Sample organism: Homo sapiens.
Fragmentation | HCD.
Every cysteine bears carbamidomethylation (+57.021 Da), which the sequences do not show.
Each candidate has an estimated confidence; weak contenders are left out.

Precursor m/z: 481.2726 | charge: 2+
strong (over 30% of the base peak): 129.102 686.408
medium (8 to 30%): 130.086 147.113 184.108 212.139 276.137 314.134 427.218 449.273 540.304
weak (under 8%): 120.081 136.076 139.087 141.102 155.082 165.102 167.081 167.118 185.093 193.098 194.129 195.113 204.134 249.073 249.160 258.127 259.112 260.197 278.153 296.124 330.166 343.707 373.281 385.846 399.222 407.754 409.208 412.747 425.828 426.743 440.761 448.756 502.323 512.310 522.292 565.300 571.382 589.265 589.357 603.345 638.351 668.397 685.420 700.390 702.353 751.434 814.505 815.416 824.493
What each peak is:
147.113,y1
260.197,y2
373.281,y3
502.323,y4
589.357,y5
686.408,y6
343.707,y6++
814.505,y7
407.754,y7++
276.137,b2
589.265,b5
702.353,b6
129.102,y1-H2O
130.086,y1-NH3
668.397,y6-H2O
212.139,b2-CH4SO
258.127,b2-H2O
259.112,b2-NH3
638.351,b6-CH4SO
751.434,b7-CH4SO
449.273,precursor-CH4SO++
167.081,int. PS-H2O
185.093,int. PS
296.124,int. PSE-H2O
314.134,int. PSE
330.166,int. SEL
427.218,int. PSEL
540.304,int. PSELL
Interpretation: M(ox)KPSELLK [99%]
PTMs: oxidation on M1
Elemental formula: C42H76N10O13S
Neutral mass: 960.531 Da
Stretches of unproven order: none